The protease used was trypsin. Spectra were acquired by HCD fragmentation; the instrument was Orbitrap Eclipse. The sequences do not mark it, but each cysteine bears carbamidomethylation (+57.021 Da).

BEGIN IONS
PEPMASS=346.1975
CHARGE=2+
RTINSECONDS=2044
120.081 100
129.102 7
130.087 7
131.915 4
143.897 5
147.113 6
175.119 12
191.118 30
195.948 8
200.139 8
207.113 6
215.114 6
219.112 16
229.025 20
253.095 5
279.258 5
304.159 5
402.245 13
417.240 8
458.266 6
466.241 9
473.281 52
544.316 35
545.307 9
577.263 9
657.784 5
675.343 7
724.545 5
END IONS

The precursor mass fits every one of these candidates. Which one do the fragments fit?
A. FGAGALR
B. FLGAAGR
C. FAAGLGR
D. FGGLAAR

Result: C, FAAGLGR. Matched b and y ions by option: 2 for A, 2 for B, 5 for C and 2 for D.

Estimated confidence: 95%
Fragment assignments: F immonium 120.08, y5 473.28, y6 544.32, a2 191.12, b2 219.11, y4 402.25, y1 175.12, y2-NH3 215.11